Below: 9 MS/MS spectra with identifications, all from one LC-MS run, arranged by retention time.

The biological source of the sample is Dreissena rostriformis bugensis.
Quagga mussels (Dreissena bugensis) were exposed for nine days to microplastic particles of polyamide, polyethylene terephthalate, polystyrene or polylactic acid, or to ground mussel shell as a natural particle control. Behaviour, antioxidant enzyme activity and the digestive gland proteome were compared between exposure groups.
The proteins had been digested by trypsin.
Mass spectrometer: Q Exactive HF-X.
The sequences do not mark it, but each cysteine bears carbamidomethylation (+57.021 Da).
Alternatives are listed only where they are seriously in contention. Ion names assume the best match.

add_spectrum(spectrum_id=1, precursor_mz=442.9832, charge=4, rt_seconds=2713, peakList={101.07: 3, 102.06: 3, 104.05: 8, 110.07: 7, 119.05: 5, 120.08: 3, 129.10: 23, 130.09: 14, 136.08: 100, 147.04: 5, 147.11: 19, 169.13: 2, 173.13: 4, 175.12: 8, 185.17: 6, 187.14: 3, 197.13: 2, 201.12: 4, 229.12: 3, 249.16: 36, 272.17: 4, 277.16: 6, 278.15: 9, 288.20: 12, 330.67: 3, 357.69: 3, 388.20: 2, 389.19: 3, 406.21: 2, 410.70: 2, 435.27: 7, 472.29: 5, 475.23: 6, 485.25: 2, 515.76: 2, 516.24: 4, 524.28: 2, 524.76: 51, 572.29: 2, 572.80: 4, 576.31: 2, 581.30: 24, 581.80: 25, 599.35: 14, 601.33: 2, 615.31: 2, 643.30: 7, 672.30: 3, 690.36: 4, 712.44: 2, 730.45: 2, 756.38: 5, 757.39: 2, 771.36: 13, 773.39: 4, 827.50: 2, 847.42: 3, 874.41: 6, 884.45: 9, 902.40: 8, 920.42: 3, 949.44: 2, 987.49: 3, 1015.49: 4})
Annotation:
| m/z | ion |
|---|---|
| 147.11 | y1 |
| 847.42 | y7 |
| 572.80 | y10^2 |
| 485.25 | y13^3 |
| 524.28 | b5 |
| 129.10 | y1-18 |
| 130.09 | y1-17 |
| 229.12 | y4-18^2 |
| 357.69 | y6-18^2 |
| 515.76 | y9-17^2 |
| 102.06 | imm E |
| 110.07 | imm H |
Peptide call: TTLHATPSLDEKDNVK
How sure: 90%

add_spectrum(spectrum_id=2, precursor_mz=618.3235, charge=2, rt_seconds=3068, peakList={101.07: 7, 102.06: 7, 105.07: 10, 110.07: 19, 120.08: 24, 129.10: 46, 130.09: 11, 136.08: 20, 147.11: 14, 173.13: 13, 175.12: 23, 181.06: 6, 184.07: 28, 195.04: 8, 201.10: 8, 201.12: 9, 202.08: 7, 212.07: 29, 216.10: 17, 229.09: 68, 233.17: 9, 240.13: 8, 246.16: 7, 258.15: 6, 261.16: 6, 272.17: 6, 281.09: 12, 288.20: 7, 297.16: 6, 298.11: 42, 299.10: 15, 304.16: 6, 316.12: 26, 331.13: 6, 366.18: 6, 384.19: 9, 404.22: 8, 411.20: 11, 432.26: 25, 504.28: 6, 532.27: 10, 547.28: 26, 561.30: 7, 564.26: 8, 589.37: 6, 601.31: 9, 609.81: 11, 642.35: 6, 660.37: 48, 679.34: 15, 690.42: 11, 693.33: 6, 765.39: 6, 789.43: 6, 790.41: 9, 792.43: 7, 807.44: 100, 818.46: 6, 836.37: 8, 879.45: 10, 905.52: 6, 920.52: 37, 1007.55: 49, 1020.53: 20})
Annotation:
| m/z | ion |
|---|---|
| 147.11 | y1 |
| 432.26 | y3 |
| 547.28 | y4 |
| 660.37 | y5 |
| 807.44 | y6 |
| 404.22 | y6^2 |
| 920.52 | y7 |
| 1007.55 | y8 |
| 504.28 | y8^2 |
| 561.30 | y9^2 |
| 229.09 | b2 |
| 316.12 | b3 |
| 129.10 | y1-18 |
| 130.09 | y1-17 |
| 258.15 | y2-18 |
| 642.35 | y5-18 |
| 789.43 | y6-18 |
| 790.41 | y6-17 |
| 212.07 | b2-17 |
| 298.11 | b3-18 |
| 299.10 | b3-17 |
| 411.20 | b4-18 |
| 201.10 | a2 |
| 609.81 | precursor-17^2 |
| 173.13 | int. SL-28 |
| 184.07 | int. NS-18 |
| 201.12 | int. SL |
| 202.08 | int. NS |
| 233.17 | int. LF-28 |
| 261.16 | int. LF |
| 102.06 | imm E |
| 120.08 | imm F |
Peptide call: NNSLFIDREK
How sure: 99%

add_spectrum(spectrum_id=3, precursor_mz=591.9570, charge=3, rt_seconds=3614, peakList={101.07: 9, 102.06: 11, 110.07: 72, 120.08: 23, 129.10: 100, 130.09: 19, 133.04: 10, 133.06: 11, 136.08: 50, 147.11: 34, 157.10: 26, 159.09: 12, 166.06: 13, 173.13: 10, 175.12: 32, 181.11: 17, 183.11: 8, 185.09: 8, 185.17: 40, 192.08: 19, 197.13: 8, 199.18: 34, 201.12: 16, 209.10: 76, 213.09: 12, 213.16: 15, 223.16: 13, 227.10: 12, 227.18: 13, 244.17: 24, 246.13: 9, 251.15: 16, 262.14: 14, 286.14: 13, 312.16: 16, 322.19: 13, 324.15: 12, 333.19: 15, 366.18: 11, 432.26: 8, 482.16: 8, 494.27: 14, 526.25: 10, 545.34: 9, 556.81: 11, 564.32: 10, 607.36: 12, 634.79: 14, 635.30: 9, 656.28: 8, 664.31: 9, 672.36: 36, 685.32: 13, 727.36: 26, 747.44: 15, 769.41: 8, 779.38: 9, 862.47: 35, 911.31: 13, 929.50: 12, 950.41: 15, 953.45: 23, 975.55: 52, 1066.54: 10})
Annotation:
| m/z | ion |
|---|---|
| 147.11 | y1 |
| 262.14 | y2 |
| 181.11 | y3^2 |
| 672.36 | y6 |
| 227.18 | b2 |
| 779.38 | b7 |
| 129.10 | y1-18 |
| 130.09 | y1-17 |
| 199.18 | a2 |
| 312.16 | int. PDV |
| 322.19 | int. IAH |
| 482.16 | int. HNDD |
| 526.25 | int. PDVVD |
| 110.07 | imm H |
| 159.09 | imm W |
Peptide call: IIAHNDDWHPDVVDK
How sure: 90%

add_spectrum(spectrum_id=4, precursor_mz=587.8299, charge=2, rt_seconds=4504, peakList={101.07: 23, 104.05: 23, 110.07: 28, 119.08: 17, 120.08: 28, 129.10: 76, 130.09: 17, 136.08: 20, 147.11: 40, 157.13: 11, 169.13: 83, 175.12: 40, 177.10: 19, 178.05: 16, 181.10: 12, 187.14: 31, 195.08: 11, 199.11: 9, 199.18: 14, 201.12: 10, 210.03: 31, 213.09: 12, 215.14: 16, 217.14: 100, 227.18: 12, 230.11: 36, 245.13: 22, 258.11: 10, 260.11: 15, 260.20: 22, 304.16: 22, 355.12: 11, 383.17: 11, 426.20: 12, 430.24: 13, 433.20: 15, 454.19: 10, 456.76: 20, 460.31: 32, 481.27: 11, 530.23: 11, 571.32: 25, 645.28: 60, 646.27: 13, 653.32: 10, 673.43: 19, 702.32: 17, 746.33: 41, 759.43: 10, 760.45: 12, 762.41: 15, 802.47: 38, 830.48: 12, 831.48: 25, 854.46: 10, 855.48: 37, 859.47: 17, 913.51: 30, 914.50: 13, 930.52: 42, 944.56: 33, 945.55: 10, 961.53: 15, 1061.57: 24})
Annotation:
| m/z | ion |
|---|---|
| 147.11 | y1 |
| 260.20 | y2 |
| 460.31 | y4 |
| 673.43 | y6 |
| 802.47 | y7 |
| 930.52 | y8 |
| 1061.57 | y9 |
| 245.13 | b2 |
| 129.10 | y1-18 |
| 130.09 | y1-17 |
| 913.51 | y8-17 |
| 456.76 | y8-18^2 |
| 217.14 | a2 |
| 101.07 | imm Q |
| 104.05 | imm M |
Peptide call: IMQENVSLIK
How sure: 99%

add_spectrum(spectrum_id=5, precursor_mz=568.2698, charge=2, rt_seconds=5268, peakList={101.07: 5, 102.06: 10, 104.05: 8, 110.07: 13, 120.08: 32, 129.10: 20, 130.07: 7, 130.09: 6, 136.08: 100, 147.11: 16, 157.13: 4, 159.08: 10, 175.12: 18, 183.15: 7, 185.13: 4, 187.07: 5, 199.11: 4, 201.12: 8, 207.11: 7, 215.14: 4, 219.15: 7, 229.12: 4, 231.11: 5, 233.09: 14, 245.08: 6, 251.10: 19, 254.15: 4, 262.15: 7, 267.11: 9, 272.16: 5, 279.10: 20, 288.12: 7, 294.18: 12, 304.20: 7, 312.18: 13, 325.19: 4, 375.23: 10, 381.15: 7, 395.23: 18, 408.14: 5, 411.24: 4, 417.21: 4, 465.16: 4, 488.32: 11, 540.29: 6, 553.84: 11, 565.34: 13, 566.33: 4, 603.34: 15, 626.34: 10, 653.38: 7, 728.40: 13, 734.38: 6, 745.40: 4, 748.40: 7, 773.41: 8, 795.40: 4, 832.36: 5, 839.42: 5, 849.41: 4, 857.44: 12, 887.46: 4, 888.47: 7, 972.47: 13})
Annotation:
| m/z | ion |
|---|---|
| 147.11 | y1 |
| 294.18 | y2 |
| 395.23 | y3 |
| 565.34 | y5 |
| 728.40 | y6 |
| 857.44 | y7 |
| 972.47 | y8 |
| 279.10 | b2 |
| 408.14 | b3 |
| 129.10 | y1-18 |
| 130.09 | y1-17 |
| 251.10 | a2 |
| 215.14 | int. LT |
| 245.08 | int. DE |
| 254.15 | int. GLT-18 |
| 272.16 | int. GLT |
| 465.16 | int. DEYG |
| 102.06 | imm E |
| 120.08 | imm F |
| 136.08 | imm Y |
Peptide call: YDEYGLTFK
How sure: 99%

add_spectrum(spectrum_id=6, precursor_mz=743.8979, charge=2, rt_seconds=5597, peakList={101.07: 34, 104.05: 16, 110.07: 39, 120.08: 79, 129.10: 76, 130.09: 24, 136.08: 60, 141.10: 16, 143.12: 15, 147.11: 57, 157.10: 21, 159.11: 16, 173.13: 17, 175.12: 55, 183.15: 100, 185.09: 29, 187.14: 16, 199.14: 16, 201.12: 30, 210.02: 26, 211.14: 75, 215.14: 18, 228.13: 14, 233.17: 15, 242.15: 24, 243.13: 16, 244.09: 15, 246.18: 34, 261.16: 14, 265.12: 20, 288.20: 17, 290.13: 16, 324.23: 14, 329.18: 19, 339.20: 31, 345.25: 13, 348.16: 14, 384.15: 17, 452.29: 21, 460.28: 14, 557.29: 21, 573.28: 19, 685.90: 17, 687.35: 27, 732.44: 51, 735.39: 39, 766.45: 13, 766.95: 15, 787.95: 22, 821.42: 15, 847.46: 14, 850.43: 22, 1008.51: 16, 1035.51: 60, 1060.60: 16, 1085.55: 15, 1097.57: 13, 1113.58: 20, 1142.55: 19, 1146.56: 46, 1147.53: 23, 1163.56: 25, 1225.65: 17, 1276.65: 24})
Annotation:
| m/z | ion |
|---|---|
| 147.11 | y1 |
| 246.18 | y2 |
| 345.25 | y3 |
| 460.28 | y4 |
| 735.39 | y6 |
| 850.43 | y7 |
| 1035.51 | y9 |
| 1163.56 | y10 |
| 1276.65 | y11 |
| 687.35 | y12^2 |
| 211.14 | b2 |
| 324.23 | b3 |
| 452.29 | b4 |
| 1142.55 | b10 |
| 129.10 | y1-18 |
| 130.09 | y1-17 |
| 1146.56 | y10-17 |
| 573.28 | y10-18^2 |
| 183.15 | a2 |
| 199.14 | int. VV |
| 242.15 | int. IQ |
| 244.09 | int. QD |
| 339.20 | int. PIQ |
| 101.07 | imm Q |
| 120.08 | imm F |
Peptide call: LPIQGQDFQDVVK
How sure: 99%

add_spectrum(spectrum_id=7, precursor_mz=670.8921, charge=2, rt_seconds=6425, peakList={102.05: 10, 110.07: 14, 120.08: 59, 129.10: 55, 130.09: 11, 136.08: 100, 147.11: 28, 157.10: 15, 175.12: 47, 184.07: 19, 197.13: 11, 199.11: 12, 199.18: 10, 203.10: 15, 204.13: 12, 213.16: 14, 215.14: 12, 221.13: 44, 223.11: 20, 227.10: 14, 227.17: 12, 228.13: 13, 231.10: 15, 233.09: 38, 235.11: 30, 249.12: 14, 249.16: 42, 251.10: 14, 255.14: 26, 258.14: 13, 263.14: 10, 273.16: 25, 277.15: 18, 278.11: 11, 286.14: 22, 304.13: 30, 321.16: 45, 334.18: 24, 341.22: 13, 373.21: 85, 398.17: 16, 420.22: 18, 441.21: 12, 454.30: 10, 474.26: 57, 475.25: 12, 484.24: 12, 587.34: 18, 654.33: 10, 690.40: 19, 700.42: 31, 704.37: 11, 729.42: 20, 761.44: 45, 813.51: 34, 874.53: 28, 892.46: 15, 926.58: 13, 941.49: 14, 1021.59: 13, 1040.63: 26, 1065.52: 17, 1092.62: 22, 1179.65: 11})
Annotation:
| m/z | ion |
|---|---|
| 147.11 | y1 |
| 373.21 | y3 |
| 474.26 | y4 |
| 587.34 | y5 |
| 700.42 | y6 |
| 813.51 | y7 |
| 926.58 | y8 |
| 1040.63 | y9 |
| 129.10 | y1-18 |
| 130.09 | y1-17 |
| 258.14 | y2-18 |
| 184.07 | b3-18 |
| 398.17 | b5-17 |
| 341.22 | int. NLL |
| 454.30 | int. NLLL |
| 102.05 | imm E |
Peptide call: GSGVNLLLITPEK
How sure: 99%

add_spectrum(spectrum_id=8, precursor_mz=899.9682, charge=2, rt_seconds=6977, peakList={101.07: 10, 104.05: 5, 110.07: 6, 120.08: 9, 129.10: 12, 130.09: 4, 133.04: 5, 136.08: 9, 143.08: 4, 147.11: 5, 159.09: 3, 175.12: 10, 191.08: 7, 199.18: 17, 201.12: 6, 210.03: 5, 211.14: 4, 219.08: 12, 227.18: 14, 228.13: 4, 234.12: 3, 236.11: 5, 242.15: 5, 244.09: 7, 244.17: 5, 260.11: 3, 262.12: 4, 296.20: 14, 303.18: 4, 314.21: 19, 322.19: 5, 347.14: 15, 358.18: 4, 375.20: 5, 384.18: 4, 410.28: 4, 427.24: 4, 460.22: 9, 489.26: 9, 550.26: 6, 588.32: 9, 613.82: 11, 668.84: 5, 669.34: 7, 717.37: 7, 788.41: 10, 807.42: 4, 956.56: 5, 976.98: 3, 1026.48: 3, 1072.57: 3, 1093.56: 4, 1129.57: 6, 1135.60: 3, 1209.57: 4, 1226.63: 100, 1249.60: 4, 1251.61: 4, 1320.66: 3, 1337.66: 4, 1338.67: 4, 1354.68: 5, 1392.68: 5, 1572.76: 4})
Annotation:
| m/z | ion |
|---|---|
| 175.12 | y1 |
| 303.18 | y2 |
| 489.26 | y3 |
| 588.32 | y4 |
| 717.37 | y5 |
| 788.41 | y6 |
| 1129.57 | y10 |
| 1226.63 | y11 |
| 613.82 | y11^2 |
| 1354.68 | y12 |
| 1572.76 | y14 |
| 227.18 | b2 |
| 314.21 | b3 |
| 1337.66 | y12-17 |
| 668.84 | y12-18^2 |
| 669.34 | y12-17^2 |
| 296.20 | b3-18 |
| 427.24 | b4-18 |
| 199.18 | a2 |
| 191.08 | int. SM-28 |
| 201.12 | int. IS |
| 219.08 | int. SM |
| 228.13 | int. NL |
| 260.11 | int. MQ |
| 347.14 | int. SMQ |
| 460.22 | int. ISMQ |
| 101.07 | imm Q |
| 104.05 | imm M |
| 159.09 | imm W |
| 1338.67 | y12-17 iso1 |
Peptide call: IISMQPGGNLAEVWQR
How sure: 99%

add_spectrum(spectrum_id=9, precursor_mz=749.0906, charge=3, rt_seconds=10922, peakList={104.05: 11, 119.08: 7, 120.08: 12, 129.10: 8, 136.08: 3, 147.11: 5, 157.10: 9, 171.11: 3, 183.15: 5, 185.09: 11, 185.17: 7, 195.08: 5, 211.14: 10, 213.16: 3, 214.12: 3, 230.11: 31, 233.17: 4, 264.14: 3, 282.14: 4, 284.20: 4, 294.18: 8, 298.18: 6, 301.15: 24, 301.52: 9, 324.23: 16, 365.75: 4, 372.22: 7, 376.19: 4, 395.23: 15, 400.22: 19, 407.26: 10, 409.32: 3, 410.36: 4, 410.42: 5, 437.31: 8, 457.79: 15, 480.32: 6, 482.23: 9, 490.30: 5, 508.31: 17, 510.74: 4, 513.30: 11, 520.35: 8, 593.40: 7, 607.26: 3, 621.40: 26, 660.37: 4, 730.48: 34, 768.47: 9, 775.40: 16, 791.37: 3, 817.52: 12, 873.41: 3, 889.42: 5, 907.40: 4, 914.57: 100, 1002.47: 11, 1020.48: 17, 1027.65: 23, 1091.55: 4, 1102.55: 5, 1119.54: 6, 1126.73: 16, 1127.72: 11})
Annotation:
| m/z | ion |
|---|---|
| 147.11 | y1 |
| 294.18 | y2 |
| 407.26 | y3 |
| 520.35 | y4 |
| 730.48 | y6 |
| 365.75 | y6^2 |
| 817.52 | y7 |
| 914.57 | y8 |
| 457.79 | y8^2 |
| 1027.65 | y9 |
| 1126.73 | y10 |
| 230.11 | b2 |
| 301.15 | b3 |
| 400.22 | b4 |
| 513.30 | b5 |
| 660.37 | b6 |
| 775.40 | b7 |
| 1020.48 | b10 |
| 1119.54 | b11 |
| 129.10 | y1-18 |
| 889.42 | b8-17 |
| 1002.47 | b10-18 |
| 372.22 | a4 |
| 1091.55 | a11 |
| 157.10 | int. GV |
| 171.11 | int. AV |
| 183.15 | int. LP-28 |
| 185.09 | int. PS |
| 185.17 | int. VI-28 |
| 211.14 | int. LP |
| 213.16 | int. VI |
| 214.12 | int. GGV |
| 264.14 | int. PSP-18 |
| 282.14 | int. PSP |
| 284.20 | int. AVI |
| 298.18 | int. LPS |
| 324.23 | int. PLI |
| 376.19 | int. IFD |
| 395.23 | int. LPSP |
| 437.31 | int. PLIL |
| 508.31 | int. PSPLI |
| 621.40 | int. PSPLIL |
| 104.05 | imm M |
| 120.08 | imm F |
Peptide call: TQAVIFDMGGVVLPSPLILFK
How sure: 99%